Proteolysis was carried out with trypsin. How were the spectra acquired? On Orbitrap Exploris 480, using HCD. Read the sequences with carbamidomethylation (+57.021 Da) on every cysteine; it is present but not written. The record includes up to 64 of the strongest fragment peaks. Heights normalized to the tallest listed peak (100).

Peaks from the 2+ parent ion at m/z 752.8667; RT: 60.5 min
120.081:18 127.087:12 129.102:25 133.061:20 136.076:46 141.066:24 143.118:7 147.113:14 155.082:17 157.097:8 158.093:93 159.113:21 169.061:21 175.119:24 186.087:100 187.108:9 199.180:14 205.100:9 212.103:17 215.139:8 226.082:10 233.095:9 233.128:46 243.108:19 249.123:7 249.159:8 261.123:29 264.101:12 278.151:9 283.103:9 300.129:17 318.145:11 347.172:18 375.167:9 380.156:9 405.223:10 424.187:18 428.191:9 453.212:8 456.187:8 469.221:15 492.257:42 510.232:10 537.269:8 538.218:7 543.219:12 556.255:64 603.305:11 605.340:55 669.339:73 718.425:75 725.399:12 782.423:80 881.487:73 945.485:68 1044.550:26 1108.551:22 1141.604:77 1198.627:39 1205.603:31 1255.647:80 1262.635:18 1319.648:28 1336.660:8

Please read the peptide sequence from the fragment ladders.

From precursor m/z 752.8667 and charge 2+, the neutral mass comes to 1503.719 Da.

y ladder, starting at 19.018 for water plus a proton, read from the C-terminus:
y1 175.119: +156.101 = R
y3 469.221: +294.102 = possibly F + M(+15.99), or M + Y (order not shown)
y4 556.255: +87.034 = S
y5 669.339: +113.084 = L/I
y6 782.423: +113.084 = L/I
y7 945.485: +163.062 = Y
y8 1108.551: +163.066 = Y
y9 1205.603: +97.052 = P
y10 1262.635: +57.032 = G
y11 1319.648: +57.013 = G
Subtracting the last y ion from MH+: 185.08 = possibly A + N, or G + Q (order not shown)

b ladder, read from the N-terminal end, beginning with a proton (1.007):
b2 186.087: +185.080 = possibly A + N, or G + Q (order not shown)
b3 243.108: +57.021 = G
b4 300.129: +57.021 = G

What the steps support is {185.080}GGPYYLLS{294.102}R; they leave the rest open. L = Leu or Ile.

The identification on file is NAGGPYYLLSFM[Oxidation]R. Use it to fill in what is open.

- NA: calculated 185.080, observed 185.080
- FM[Oxidation]: calculated 294.104, observed 294.102
Its calculated mass is 1503.718 Da, and the precursor gives 1503.719.

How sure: 0.99
Matched peaks:
- 120.081: imm(F)
- 127.087: int(GP-CO)
- 136.076: imm(Y)
- 155.082: int(GP)
- 158.093: a2
- 169.061: b2-NH3
- 175.119: y1
- 186.087: b2
- 212.103: int(GGP)
- 226.082: b3-NH3
- 233.128: int(PY-CO)
- 243.108: b3
- 261.123: int(PY)
- 283.103: b4-NH3
- 300.129: b4
- 318.145: int(GPY)
- 375.167: int(GGPY)
- 380.156: b5-NH3
- 405.223: y3-CH4SO
- 424.187: int(PYY)
- 469.221: y3
- 492.257: y4-CH4SO
- 537.269: int(PYYL)
- 543.219: b6-NH3
- 556.255: y4
- 603.305: y9^2+
- 605.340: y5-CH4SO
- 669.339: y5
- 718.425: y6-CH4SO
- 782.423: y6
- 881.487: y7-CH4SO
- 945.485: y7
- 1044.550: y8-CH4SO
- 1108.551: y8
- 1141.604: y9-CH4SO
- 1198.627: y10-CH4SO
- 1205.603: y9
- 1255.647: y11-CH4SO
- 1262.635: y10
- 1319.648: y11